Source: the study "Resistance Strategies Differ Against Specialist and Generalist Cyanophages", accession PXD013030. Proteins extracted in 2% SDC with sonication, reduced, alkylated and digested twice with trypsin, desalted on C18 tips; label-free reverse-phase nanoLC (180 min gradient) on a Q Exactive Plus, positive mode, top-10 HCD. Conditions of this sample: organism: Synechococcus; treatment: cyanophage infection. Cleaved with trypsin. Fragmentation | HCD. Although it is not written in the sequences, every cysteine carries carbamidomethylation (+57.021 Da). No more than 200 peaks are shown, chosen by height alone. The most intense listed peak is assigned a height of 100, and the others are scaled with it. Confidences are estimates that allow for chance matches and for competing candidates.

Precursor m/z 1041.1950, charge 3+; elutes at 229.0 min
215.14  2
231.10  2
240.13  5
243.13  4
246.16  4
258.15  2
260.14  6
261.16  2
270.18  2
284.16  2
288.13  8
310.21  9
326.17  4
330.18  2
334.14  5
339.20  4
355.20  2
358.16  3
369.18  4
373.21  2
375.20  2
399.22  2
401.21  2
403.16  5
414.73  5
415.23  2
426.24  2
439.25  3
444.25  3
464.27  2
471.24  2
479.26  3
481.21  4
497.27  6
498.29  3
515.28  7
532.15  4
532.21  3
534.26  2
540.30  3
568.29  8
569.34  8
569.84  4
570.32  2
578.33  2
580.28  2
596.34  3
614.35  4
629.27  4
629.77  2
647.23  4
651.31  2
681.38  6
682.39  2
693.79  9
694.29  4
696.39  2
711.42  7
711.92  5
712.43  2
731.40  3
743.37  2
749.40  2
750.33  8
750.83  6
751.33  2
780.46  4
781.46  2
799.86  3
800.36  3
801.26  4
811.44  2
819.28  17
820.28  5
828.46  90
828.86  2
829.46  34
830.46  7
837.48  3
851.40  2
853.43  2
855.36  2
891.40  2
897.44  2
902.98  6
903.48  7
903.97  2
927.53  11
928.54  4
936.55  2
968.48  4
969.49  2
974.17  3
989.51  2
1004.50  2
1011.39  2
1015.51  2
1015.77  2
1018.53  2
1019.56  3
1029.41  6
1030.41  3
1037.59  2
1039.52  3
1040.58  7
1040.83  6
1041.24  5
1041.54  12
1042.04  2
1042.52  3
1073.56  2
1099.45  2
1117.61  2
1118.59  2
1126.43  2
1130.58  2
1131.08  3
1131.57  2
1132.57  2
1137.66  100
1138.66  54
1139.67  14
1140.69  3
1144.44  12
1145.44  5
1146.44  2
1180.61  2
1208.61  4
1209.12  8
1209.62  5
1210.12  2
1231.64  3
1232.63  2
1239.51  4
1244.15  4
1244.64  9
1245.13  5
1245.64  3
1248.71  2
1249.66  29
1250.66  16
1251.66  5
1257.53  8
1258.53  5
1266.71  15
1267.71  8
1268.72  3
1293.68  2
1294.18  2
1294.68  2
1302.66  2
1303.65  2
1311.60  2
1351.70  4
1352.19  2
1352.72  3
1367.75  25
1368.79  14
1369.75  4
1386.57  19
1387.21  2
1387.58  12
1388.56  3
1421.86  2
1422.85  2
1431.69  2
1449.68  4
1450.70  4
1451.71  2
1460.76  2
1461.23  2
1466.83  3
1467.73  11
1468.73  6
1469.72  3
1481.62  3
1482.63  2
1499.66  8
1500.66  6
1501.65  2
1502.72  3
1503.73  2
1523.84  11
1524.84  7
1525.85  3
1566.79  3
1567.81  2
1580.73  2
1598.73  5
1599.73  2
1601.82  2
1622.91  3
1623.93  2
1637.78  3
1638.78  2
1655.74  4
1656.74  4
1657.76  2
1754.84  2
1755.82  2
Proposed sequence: TWDEDGDPLDIEIVGVTEPLVPGSLVEAR (0.99)
Mass error: +4.1 ppm
Explained intensity: 58%
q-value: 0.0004
Explained peaks: 246.16 = y2+; 375.20 = y3+; 731.40 = y7+; 828.46 = y8+; 414.73 = y8++; 927.53 = y9+; 464.27 = y9++; 1137.66 = y11+; 569.34 = y11++; 1266.71 = y12+; 1367.75 = y13+; 1466.83 = y14+; 1523.84 = y15+; 1622.91 = y16+; 288.13 = b2+; 403.16 = b3+; 647.23 = b5+; 819.28 = b7+; 1029.41 = b9+; 1144.44 = b10+; 1257.53 = b11+; 1386.57 = b12+; 1499.66 = b13+; 1598.73 = b14+; 1655.74 = b15+; 570.32 = y5-NH3+; 1351.70 = y26-NH3++; 801.26 = b7-H2O+; 1126.43 = b10-H2O+; 1239.51 = b11-H2O+; 1580.73 = b14-H2O+; 260.14 = a2+; 215.14 = internal-IE-CO; 231.10 = internal-TE; 240.13 = internal-GVT-H2O; 243.13 = internal-IE; 258.15 = internal-GVT; 270.18 = internal-IVG; 310.21 = internal-PLV; 326.17 = internal-DPL; 355.20 = internal-PGSL; 358.16 = internal-DIE; 399.22 = internal-EIVG; 439.25 = internal-PLDI; 471.24 = internal-LDIE; 568.29 = internal-PLDIE; 681.38 = internal-PLDIEI; 415.23 = y8++ isotope; 569.84 = y11++ isotope; 682.39 = internal-PLDIEI isotope; 820.28 = b7+ isotope; 829.46 = y8+ isotope; 830.46 = y8+ 2nd isotope; 1030.41 = b9+ isotope; 1138.66 = y11+ isotope; 1139.67 = y11+ 2nd isotope; 1145.44 = b10+ isotope; 1146.44 = b10+ 2nd isotope; 1258.53 = b11+ isotope; 1267.71 = y12+ isotope; 1268.72 = y12+ 2nd isotope; 1387.58 = b12+ isotope; 1500.66 = b13+ isotope; 1501.65 = b13+ 2nd isotope; 1524.84 = y15+ isotope; 1525.85 = y15+ 2nd isotope; 1599.73 = b14+ isotope; 1623.93 = y16+ isotope; 1656.74 = b15+ isotope